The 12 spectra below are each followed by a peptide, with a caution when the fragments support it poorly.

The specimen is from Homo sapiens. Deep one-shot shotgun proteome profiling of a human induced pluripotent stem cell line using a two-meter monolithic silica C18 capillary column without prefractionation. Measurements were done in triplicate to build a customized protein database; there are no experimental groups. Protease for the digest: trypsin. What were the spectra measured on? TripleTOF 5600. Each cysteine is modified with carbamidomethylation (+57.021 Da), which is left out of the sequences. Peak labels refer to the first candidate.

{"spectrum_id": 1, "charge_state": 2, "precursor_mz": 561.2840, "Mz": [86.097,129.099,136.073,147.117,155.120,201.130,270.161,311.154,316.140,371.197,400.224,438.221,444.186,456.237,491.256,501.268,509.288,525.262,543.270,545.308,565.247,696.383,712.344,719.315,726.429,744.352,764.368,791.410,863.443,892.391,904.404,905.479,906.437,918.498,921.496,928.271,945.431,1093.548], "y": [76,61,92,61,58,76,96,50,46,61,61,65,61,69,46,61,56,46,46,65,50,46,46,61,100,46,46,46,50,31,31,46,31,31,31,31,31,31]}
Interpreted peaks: nothing assigned
Plausible peptides: no peptide assigned

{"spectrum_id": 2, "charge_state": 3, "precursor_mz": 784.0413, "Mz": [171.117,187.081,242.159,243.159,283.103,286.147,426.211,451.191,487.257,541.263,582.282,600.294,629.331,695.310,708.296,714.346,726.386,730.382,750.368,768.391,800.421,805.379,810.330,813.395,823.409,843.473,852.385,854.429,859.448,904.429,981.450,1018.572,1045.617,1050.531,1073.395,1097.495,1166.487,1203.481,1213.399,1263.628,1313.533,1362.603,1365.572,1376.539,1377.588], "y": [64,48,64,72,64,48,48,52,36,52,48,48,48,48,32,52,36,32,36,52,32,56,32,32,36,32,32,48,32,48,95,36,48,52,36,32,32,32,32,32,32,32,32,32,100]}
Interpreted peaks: nothing assigned
Plausible peptides: unknown

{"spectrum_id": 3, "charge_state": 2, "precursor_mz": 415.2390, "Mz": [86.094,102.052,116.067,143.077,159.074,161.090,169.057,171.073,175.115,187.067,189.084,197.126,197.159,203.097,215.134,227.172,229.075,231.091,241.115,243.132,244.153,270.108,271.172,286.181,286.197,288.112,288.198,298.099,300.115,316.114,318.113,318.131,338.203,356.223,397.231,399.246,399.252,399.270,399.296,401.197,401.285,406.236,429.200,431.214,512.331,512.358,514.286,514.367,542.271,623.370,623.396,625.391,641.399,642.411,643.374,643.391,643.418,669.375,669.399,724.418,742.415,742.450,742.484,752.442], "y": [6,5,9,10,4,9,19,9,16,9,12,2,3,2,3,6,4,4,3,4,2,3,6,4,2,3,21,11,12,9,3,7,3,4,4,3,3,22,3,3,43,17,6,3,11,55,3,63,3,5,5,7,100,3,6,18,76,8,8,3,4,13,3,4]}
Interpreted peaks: nothing assigned
Plausible peptides: unidentified

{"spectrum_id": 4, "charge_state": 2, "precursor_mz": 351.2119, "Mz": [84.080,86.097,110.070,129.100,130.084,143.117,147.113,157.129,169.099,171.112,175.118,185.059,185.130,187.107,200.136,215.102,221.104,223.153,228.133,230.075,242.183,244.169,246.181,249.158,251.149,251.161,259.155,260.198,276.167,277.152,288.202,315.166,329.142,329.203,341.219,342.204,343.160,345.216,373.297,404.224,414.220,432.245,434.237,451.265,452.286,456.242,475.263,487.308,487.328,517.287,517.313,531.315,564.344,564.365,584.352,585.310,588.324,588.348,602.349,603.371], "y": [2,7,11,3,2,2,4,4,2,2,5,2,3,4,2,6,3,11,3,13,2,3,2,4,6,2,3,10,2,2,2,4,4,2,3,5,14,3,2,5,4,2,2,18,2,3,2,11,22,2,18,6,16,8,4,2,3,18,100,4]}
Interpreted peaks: 147.113 y1; 432.245 y4; 531.315 y5; 602.349 y6; 171.112 b2; 130.084 y1-NH3; 187.107 y2-NH3; 143.117 a2; 242.183 a3; 342.204 precursor-H2O^2+; 84.080 immonium K-NH3; 86.097 immonium L/I
Plausible peptides:
- VAVLDGK - unlikely, 25%
- VADGLVK - unlikely, 15%
- another sequence or form - possible, 60%

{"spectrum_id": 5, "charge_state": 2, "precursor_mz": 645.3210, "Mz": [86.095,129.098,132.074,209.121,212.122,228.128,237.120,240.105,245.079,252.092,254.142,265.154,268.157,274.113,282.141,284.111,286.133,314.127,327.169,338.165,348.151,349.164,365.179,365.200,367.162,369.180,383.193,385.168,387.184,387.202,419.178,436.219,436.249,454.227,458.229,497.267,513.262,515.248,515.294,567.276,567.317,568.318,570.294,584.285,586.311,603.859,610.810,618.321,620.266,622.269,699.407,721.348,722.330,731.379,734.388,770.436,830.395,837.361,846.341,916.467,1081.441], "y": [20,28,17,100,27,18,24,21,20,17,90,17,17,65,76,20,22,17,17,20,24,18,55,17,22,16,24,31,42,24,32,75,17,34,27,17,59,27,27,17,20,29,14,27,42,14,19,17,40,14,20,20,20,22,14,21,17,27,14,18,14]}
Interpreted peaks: nothing assigned
Plausible peptides: unknown

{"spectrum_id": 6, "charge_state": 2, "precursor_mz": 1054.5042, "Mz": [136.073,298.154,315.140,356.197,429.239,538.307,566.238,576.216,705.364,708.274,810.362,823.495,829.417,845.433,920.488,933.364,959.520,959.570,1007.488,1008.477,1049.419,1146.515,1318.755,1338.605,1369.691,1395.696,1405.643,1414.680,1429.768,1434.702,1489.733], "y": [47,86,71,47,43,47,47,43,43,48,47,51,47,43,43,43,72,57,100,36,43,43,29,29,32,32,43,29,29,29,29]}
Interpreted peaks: nothing assigned
Plausible peptides: none found

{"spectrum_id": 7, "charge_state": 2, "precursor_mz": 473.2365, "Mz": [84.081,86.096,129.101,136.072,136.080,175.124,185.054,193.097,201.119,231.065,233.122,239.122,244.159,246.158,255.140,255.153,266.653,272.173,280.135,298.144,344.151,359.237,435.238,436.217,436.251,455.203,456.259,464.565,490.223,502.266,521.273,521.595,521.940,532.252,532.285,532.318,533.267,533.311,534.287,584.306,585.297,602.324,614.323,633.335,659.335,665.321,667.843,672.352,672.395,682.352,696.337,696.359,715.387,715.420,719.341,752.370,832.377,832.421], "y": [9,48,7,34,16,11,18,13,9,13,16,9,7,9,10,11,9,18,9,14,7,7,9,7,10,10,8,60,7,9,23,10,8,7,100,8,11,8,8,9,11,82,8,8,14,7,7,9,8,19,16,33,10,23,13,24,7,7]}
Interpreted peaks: 175.124 y1; 246.158 y2; 359.237 y3; 602.324 y5; 715.420 y6; 231.065 b2; 344.151 b3; 456.259 y4-NH3; 584.306 y5-H2O; 585.297 y5-NH3; 86.096 immonium L/I
Plausible peptides:
- DDIENIAR - possible, 40%
- another sequence or form - possible, 60%

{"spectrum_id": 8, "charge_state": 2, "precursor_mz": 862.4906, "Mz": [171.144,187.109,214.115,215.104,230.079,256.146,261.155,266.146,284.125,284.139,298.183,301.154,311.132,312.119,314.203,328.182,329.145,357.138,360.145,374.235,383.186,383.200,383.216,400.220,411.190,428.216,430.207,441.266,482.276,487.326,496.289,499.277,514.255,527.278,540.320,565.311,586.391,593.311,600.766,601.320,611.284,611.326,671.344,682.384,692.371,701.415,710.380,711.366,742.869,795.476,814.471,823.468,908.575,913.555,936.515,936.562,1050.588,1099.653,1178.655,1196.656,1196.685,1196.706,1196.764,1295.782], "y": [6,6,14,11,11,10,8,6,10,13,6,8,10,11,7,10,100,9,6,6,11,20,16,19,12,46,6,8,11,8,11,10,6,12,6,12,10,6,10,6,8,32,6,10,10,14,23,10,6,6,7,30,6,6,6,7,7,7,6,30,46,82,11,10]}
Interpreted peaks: nothing assigned
Plausible peptides: not identified

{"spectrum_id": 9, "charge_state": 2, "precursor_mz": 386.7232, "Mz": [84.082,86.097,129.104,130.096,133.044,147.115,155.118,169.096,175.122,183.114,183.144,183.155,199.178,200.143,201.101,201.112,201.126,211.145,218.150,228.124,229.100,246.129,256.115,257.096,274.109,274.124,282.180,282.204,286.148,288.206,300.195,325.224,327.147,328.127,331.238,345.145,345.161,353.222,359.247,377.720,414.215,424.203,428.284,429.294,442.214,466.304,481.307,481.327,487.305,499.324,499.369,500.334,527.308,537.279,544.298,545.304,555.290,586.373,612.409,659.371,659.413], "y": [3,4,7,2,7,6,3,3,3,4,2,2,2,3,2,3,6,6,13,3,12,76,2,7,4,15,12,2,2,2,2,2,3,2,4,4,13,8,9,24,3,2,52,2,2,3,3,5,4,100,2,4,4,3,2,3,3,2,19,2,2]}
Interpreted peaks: 147.115 y1; 218.150 y2; 331.238 y3; 428.284 y4; 345.161 b3; 442.214 b4; 555.290 b5; 129.104 y1-H2O; 200.143 y2-H2O; 201.126 y2-NH3; 327.147 b3-H2O; 424.203 b4-H2O; 537.279 b5-H2O; 414.215 a4; 377.720 precursor-H2O^2+; 84.082 immonium K-NH3; 86.097 immonium L/I
Plausible peptides:
- SAWPLAK - unlikely, 20%
- MAAAPALK - unlikely, 20%
- another sequence or form - possible, 60%

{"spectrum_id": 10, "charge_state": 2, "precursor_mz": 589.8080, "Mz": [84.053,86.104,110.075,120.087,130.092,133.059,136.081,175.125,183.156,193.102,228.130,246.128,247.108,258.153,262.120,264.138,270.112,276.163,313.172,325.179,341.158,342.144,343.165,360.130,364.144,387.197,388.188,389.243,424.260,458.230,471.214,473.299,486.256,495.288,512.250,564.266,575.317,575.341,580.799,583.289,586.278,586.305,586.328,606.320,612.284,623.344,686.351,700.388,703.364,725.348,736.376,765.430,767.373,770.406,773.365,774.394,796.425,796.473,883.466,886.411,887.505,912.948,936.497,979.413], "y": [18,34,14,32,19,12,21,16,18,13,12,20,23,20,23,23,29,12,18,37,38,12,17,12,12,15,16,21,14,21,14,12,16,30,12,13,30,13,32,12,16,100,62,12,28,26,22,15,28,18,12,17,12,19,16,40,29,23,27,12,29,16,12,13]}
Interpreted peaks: 389.243 y3; 575.317 y4; 703.364 y5; 887.505 y7; 686.351 y5-NH3; 387.197 b3-H2O; 388.188 b3-NH3; 586.305 b5-H2O; 773.365 b6-NH3; 264.138 a2; 580.799 precursor-H2O^2+
Plausible peptides:
- QYLAQWLEK - unlikely, 35%
- another sequence or form - likely, 65%

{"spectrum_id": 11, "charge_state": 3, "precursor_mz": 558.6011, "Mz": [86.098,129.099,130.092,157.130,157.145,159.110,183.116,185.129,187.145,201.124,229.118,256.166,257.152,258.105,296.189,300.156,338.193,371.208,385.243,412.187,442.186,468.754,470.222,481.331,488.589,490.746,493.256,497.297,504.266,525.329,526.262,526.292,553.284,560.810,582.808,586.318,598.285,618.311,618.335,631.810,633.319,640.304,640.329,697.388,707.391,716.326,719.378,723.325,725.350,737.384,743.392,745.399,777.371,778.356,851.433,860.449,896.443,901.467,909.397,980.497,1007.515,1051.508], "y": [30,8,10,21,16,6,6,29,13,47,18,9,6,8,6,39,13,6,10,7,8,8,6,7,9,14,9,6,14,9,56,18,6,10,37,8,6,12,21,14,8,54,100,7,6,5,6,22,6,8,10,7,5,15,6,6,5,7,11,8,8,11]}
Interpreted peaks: nothing assigned
Plausible peptides: no peptide assigned

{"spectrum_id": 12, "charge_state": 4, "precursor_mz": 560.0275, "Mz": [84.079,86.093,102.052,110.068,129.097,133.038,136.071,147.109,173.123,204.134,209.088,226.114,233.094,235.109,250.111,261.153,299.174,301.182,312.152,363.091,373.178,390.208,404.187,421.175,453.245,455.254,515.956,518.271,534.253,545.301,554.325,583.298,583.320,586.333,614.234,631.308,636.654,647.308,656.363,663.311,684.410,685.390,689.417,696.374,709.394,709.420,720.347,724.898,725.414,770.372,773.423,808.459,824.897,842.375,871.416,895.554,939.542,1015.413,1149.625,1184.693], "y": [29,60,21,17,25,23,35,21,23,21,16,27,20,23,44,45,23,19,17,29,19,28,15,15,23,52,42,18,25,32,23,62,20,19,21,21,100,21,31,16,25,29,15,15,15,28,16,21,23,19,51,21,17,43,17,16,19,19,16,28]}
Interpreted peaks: nothing assigned
Plausible peptides: unidentified